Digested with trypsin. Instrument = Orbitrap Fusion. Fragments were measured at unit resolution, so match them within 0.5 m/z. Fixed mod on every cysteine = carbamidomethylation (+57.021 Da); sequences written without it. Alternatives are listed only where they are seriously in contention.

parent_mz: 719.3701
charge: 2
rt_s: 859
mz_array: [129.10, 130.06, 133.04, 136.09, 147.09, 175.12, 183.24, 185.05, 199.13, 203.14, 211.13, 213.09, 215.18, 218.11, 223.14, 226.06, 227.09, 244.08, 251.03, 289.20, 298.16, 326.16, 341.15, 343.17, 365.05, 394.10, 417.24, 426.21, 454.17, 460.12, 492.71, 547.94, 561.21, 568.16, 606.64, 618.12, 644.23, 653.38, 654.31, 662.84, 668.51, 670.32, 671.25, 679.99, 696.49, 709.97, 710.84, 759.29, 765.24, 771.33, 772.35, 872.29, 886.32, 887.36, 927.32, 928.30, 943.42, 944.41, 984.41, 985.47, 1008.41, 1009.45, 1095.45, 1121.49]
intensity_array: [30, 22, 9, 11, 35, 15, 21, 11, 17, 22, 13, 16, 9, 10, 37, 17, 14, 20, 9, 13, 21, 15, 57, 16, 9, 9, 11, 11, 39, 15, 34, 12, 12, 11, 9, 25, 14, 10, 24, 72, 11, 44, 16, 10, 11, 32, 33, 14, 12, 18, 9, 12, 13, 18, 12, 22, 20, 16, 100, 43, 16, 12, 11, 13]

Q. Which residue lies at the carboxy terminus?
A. Residue: lysine (K).

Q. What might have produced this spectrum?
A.
1. LPDQPQDQVQAAK	99%

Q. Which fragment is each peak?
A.
* 129.10 = y1-H2O
* 147.09 = y1
* 183.24 = a2
* 211.13 = b2
* 218.11 = y2
* 289.20 = y3
* 298.16 = a3
* 326.16 = b3
* 417.24 = y4
* 426.21 = a4
* 454.17 = b4
* 492.71 = y9^2+
* 644.23 = y6
* 662.84 = y12^2+
* 709.97 = p-H2O^2+
* 759.29 = y7
* 887.36 = y8
* 984.41 = y9
* 985.47 = y9 isotope
* 1095.45 = y10-NH3